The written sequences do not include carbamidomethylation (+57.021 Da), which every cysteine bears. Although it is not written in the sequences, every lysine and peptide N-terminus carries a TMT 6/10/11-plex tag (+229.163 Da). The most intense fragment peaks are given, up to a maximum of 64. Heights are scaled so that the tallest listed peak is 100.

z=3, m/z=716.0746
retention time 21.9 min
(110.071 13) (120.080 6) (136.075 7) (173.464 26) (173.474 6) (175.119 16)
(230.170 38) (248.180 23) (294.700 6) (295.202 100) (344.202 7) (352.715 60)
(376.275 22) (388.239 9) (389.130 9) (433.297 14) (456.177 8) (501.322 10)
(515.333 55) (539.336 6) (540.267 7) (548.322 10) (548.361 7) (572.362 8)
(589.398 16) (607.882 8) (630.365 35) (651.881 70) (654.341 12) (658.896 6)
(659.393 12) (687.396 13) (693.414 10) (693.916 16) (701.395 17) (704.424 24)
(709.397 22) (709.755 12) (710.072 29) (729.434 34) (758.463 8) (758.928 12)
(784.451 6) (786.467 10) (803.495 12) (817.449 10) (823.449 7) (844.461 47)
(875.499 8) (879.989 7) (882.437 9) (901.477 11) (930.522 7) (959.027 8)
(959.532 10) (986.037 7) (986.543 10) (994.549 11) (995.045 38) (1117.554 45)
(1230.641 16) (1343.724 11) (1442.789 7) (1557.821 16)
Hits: {"GTIEVDGTDLIVN[+0.9840]GKR": "confident"}
Modified residues: deamidation on N13; Formula: C87[13C]8H162N22[15N]2O31; Monoisotopic mass: 2145.2047 Da; Error: -1.3 ppm; Explained intensity: 67%; Protein: Glyceraldehyde-3-phosphate dehydrogenase (CTHT_0004880, G0RXZ8); Residues: 57-72; Precursor neutral mass: 2145.202 Da; Order not fixed by the main ion series: T8-D9, G14-K15
Peak labels: 175.119 [y1]; 589.398 [y3]; 295.202 [y3^2+]; 704.424 [y4]; 352.715 [y4^2+]; 803.495 [y5]; 515.333 [y7^2+]; 651.881 [y10^2+]; 709.397 [y11^2+]; 758.928 [y12^2+]; 823.449 [y13^2+]; 879.989 [y14^2+]; 930.522 [y15^2+]; 388.239 [b2]; 501.322 [b3]; 630.365 [b4]; 729.434 [b5]; 844.461 [b6]; 901.477 [b7]; 1117.554 [b9]; 1230.641 [b10]; 1343.724 [b11]; 1442.789 [b12]; 1557.821 [b13]; 986.543 [b15^2+]; 687.396 [y4-NH3]; 344.202 [y4-NH3^2+]; 786.467 [y5-NH3]; 710.072 [precursor-H2O^3+]; 389.130 [DGTD internal]; 230.170 [whole tag]

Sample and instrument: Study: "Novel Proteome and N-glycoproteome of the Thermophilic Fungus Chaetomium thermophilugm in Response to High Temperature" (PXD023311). The sample is from Thermochaetoides thermophila. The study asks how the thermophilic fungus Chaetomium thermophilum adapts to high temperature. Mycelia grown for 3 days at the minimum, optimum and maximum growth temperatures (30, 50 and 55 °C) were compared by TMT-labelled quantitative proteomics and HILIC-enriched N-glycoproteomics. Sample conditions: strain: CGMCC 3.17990; material: mycelium; medium: CCM medium; time: 3 days growth; temperature: 30, 50 and 55 °C mixed in one TMT set; fraction: 2. The digesting enzyme was trypsin. Fragmentation: HCD; instrument: Q Exactive Plus.